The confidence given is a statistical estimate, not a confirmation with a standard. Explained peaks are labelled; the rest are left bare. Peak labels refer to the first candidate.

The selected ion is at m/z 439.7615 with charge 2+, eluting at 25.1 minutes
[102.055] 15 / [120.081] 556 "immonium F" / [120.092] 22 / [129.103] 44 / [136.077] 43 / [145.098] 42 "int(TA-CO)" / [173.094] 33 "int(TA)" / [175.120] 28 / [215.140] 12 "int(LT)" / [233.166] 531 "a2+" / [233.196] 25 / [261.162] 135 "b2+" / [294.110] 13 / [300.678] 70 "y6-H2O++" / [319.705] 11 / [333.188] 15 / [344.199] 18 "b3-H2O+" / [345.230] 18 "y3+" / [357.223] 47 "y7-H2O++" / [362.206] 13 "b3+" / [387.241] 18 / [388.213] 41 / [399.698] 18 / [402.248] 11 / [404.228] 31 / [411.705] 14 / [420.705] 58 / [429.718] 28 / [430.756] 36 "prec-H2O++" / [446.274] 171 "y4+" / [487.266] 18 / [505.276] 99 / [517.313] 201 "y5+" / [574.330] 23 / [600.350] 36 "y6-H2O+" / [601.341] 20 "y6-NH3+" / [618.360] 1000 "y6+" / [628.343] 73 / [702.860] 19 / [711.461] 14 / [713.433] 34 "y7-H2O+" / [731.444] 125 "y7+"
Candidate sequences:
* FLTATGRL [0.99]
Modified residues: none; Chemical formula: C40H67N11O11; Monoisotopic mass: 877.5022 Da; Precursor error: +7.2 ppm; Share of listed intensity explained: 82%; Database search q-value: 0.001; Protein match: S-layer homology domain-containing protein (SAMN02745219_03213, A0A1M6LQ64); Precursor neutral mass: 877.508 Da

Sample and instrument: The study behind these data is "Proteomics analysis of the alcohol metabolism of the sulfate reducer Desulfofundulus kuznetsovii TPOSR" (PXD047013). The specimen is from Desulfofundulus sp. TPOSR. Sample details: strain: TPOSR (DSM 110707); genome: GCF_011393055.1; material: cells; treatment: lactate (20 mM) as electron donor; time: mid-exponential phase. Digest: trypsin. Note that the data were acquired on Orbitrap Exploris 480 with HCD fragmentation.